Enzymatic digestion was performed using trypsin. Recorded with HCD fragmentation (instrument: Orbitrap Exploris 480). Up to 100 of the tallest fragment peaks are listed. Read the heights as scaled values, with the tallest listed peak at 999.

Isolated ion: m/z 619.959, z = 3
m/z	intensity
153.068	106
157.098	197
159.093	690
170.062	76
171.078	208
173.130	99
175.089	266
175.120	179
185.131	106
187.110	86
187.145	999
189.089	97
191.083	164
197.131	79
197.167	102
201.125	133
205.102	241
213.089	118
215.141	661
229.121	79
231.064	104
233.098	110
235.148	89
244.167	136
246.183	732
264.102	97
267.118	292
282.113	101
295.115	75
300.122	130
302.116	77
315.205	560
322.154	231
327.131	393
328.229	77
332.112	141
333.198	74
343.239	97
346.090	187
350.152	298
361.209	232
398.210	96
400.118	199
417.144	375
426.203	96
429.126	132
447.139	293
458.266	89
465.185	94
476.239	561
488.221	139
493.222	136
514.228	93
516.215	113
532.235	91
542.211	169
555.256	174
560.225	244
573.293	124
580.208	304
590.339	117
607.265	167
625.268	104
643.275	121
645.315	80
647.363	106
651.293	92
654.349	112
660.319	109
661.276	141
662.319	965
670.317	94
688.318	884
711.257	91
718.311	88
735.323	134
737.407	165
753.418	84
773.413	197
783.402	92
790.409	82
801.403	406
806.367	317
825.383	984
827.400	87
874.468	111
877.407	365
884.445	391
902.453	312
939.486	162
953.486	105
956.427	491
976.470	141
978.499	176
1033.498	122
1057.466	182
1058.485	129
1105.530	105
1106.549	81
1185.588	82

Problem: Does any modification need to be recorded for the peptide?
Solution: No, none to report.

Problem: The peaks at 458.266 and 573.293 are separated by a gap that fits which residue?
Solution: Observed 115.027, residue mass 115.027, matched to aspartate (D).

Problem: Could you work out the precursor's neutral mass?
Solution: Computed: 1856.855 Da. Method: (m/z − 1.00728) × 3.

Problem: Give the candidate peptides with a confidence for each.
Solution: KITDDDLTMYWDDVK - near certain, 99%

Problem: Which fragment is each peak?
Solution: immonium W (159.093); y2 (246.183); internal TDD (332.112); b3 (343.239); internal DDD (346.090); y3 (361.209); internal WDD (417.144); internal TDDD (447.139); b4 (458.266); y4 (476.239); internal WDDV (516.215); b5 (573.293); internal YWDD (580.208); y5 (662.319); b6-H2O (670.317); b6 (688.318); a7 (773.413); b7-H2O (783.402); b7 (801.403); y6 (825.383); b8-H2O (884.445); b8 (902.453); y7 (956.427); b9 (1033.498); y8 (1057.466)

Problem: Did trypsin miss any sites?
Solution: 1 altogether: after K1.